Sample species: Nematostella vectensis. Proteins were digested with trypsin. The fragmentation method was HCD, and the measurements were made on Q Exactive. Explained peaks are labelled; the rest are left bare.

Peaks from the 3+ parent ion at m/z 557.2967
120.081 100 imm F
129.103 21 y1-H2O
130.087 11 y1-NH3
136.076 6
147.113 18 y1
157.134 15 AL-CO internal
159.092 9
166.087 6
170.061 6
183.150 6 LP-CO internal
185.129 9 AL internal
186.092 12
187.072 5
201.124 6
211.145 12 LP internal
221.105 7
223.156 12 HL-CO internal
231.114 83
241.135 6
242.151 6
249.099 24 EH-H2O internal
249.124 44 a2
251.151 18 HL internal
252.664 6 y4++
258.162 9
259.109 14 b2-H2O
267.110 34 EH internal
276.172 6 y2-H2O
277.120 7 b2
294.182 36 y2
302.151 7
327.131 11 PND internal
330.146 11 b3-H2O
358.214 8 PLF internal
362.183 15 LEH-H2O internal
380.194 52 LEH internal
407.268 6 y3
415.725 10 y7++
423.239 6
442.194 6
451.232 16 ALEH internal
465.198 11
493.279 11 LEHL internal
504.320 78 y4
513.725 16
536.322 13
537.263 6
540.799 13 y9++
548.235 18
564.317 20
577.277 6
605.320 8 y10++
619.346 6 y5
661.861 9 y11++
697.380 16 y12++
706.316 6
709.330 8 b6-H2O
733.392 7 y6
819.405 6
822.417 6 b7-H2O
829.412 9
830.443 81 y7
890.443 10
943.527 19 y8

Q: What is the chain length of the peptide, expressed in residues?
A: Length: 14 residues.

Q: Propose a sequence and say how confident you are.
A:
1) EFALEHLPNDPLFK (confidence 99%)

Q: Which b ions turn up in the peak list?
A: b2.

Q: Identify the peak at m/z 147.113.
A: That peak, m/z 147.113, is y1: the last residue (K), charge 1+.

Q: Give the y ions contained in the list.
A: y1, y2, y3, y4, y5, y6, y7, y8, y9, y10, y11 and y12.

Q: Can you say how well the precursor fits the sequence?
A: The theoretical value, m/z 557.2910, yields a relative error of +10.2 ppm.